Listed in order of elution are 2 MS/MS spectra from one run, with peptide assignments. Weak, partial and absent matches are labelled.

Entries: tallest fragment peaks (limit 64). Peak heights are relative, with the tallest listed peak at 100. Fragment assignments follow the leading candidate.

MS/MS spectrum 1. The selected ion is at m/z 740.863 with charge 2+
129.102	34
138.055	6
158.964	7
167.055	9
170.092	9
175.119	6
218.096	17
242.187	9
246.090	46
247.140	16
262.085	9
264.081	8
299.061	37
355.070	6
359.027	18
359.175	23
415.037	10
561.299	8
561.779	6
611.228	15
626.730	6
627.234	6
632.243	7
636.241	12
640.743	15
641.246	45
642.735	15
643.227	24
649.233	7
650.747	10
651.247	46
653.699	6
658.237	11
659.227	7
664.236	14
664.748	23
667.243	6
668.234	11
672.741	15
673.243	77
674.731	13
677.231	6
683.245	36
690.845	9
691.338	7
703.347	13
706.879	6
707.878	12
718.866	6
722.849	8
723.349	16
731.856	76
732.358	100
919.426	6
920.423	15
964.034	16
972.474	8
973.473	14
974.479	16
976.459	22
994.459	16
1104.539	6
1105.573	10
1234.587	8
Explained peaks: nothing assigned
Ranked matches: no confident match

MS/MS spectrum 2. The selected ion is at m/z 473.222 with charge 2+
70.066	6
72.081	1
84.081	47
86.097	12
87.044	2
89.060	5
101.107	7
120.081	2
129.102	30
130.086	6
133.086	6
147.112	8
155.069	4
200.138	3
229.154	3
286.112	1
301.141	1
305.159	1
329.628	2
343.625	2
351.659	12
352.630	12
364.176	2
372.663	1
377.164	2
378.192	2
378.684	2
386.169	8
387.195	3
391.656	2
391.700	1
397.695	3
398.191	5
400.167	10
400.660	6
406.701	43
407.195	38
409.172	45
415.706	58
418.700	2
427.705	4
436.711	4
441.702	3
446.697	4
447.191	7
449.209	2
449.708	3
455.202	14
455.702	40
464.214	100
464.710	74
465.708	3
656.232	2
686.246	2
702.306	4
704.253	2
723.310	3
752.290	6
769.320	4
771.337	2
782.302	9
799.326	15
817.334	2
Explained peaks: nothing assigned
Ranked matches: no confident match

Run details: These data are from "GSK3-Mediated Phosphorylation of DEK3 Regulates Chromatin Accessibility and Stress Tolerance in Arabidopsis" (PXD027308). This sample is of Arabidopsis thaliana origin. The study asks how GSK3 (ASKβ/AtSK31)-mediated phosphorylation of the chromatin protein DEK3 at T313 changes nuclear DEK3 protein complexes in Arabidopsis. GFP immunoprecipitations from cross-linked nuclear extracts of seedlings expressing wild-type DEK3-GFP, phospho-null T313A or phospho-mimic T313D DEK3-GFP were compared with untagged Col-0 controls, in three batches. Conditions of this sample: material: seedling nuclei; time: 10 days old; genotype: DEK3 T313D-GFP (phospho-mimic); treatment: GFP immunoprecipitation; extract: anti-GFP pull-down of cross-linked nuclear extract. enzyme=trypsin. The mass spectrometer used was Q Exactive, with HCD as the fragmentation method.